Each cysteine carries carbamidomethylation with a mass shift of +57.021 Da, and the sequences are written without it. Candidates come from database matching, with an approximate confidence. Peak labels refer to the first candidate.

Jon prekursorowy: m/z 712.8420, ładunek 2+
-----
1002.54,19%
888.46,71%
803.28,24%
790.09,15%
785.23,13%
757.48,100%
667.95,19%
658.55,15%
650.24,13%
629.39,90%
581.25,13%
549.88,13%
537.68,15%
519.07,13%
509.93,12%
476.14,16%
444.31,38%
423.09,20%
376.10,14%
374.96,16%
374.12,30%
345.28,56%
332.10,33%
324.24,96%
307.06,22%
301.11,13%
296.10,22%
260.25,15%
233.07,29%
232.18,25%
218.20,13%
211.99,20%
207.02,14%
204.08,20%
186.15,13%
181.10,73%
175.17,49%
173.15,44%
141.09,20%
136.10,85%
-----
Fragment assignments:
| m/z | ion |
|---|---|
| 175.17 | y1 +R |
| 345.28 | y3 +AV |
| 444.31 | y4 +V |
| 629.39 | y6 +GQ |
| 757.48 | y7 +Q |
| 888.46 | y8 +M |
| 1002.54 | y9 +N |
| 324.24 | b2 +YC |
| 423.09 | b3 +V |
| 650.24 | b5-H2O |
| 296.10 | a2 |
What it could be:
* YCVNMQGQVAVR (0.99)
Modifications: only the fixed ones
Chemical formula: C59H97N19O18S2
Precursor error: -0.4 ppm
Matched intensity: 46%
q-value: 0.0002
Order not fixed by the main ion series: Y1-C2, G7-Q8, A10-V11

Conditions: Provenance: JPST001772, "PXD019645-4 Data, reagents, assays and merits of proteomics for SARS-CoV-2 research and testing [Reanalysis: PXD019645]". Cleaved with trypsin. Data were collected on Orbitrap Fusion Lumos. The fragment scans are low resolution (about ±0.5 m/z).